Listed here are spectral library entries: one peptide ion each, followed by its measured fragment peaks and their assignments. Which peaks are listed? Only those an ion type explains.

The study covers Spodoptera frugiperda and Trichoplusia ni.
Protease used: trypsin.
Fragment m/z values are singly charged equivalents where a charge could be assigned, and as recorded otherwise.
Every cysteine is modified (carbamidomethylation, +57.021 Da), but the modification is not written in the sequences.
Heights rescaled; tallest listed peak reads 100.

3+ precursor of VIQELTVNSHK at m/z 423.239
129.102 34 y1-H2O
130.086 28 y1-NH3
147.113 40 y1
185.165 100 a2
213.160 15 b2
284.171 16 y2
371.198 39 y3
485.248 65 y4
584.316 53 y5
685.369 88 y6
798.444 32 y7
927.490 36 y8
1037.539 66 y9-H2O
Est. probability: 99%

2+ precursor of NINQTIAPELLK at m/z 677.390
129.102 2 y1-H2O
130.087 3 y1-NH3
147.113 7 y1
200.140 100 a2
211.108 3 b2-NH3
227.103 6 PE internal
228.134 34 b2
230.114 2 QT internal
243.109 17 NQ internal
243.134 1 EL internal
260.197 9 y2
298.141 3 APE internal
325.150 4 b3-NH3
326.145 8 NQT-H2O internal
340.187 16 PEL internal
342.177 10 b3
344.157 7 NQT internal
373.281 11 y3
383.229 2 TIAP internal
411.222 9 IAPE internal
453.272 10 PELL internal
457.242 2 INQT internal
470.236 5 b4
502.323 2 y4
553.272 4 b5-H2O
554.253 3 b5-NH3
571.286 3 b5
581.368 2 y5-H2O
599.377 88 y5
652.399 2 y6-H2O
666.358 2 b6-H2O
670.414 77 y6
755.398 1 b7
783.499 55 y7
866.538 3 y8-H2O
884.546 76 y8
994.598 4 y9-H2O
995.579 17 y9-NH3
1012.604 24 y9
1108.641 8 y10-H2O
1109.624 17 y10-NH3
1126.648 77 y10
Est. probability: 99%

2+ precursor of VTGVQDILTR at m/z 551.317
129.102 8 GV-CO internal
157.097 2 GV internal
159.076 2 TG internal
173.129 20 a2
175.119 6 y1
183.114 2 b2-H2O
201.124 15 b2
228.135 2 VQ internal
240.135 15 b3-H2O
258.145 11 b3
276.166 6 y2
364.207 3 y6-H2O++
373.214 2 y6++
389.252 11 y3
501.782 5 y9++
502.343 13 y4
617.363 27 y5
728.395 6 y6-NH3
745.420 76 y6
844.483 7 y7
901.511 100 y8
1002.565 19 y9
Est. probability: 99%

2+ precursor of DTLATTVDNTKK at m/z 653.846
129.102 5 y1-H2O
130.087 1 y1-NH3
147.113 2 y1
157.134 4 LA-CO internal
173.093 1 AT internal
185.129 4 LA internal
187.145 1 TL-CO internal
189.087 13 a2
199.072 10 b2-H2O
215.139 2 TL internal
217.082 27 b2
275.208 4 y2
286.177 2 TLA internal
302.173 2 a3
312.156 54 b3-H2O
330.166 24 b3
376.255 2 y3
401.205 10 b4
403.223 1 y7++
444.746 1 y8-H2O++
453.749 4 y8++
480.264 2 y9-H2O++
484.240 2 b5-H2O
490.299 10 y4
545.814 7 y10++
585.289 2 b6-H2O
605.324 16 y5
704.394 18 y6
805.440 48 y7
888.474 7 y8-H2O
906.489 98 y8
959.512 19 y9-H2O
977.528 100 y9
1072.595 3 y10-H2O
1090.612 22 y10
1306.678 17 p
Est. probability: 99%